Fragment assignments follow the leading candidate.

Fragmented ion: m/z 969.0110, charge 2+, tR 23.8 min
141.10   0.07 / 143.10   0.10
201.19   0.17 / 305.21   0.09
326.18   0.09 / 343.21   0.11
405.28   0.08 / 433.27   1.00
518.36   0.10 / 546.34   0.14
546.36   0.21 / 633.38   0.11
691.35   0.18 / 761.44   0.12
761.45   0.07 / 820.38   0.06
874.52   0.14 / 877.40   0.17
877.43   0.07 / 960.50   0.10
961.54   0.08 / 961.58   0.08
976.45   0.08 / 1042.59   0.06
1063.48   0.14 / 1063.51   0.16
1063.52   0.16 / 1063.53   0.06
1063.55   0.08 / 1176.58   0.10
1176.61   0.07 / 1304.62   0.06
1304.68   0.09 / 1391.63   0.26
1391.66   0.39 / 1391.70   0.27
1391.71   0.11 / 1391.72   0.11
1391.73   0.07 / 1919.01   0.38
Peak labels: y3 = 343.21, y6 = 691.35, y10 = 1063.52, y11 = 1176.61, y12 = 1304.68, y13 = 1391.70, b1 = 433.27, b2 = 546.36, b4 = 761.45, b5 = 874.52, y3-NH3 = 326.18, a1 = 405.28, a2 = 518.36, precursor-NH3²⁺ = 960.50
Top hit: [iTRAQ8plex]-QISQLSVGENFSPAR
Probability correct: 0.99
Mods: an iTRAQ 8-plex tag on the N-terminus
Elemental formula: C77[13C]7H137N24[15N]O27
Theoretical neutral mass: 1936.0321 Da
Precursor error: -12.7 ppm
Precursor neutral mass: 1936.007 Da
Order not shown by the fragments: S6-E9, N10-S12, P13-R15

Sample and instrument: The sample was sourced from Arachis hypogaea. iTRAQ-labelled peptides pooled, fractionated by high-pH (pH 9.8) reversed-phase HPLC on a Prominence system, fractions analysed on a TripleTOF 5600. The sample: run type: fraction series; material: shell; extract: high-pH reversed-phase peptide fraction; itraq channels: mixed treatment conditions. Enzyme used for proteolysis: trypsin. Instrument for these spectra: TripleTOF 5600.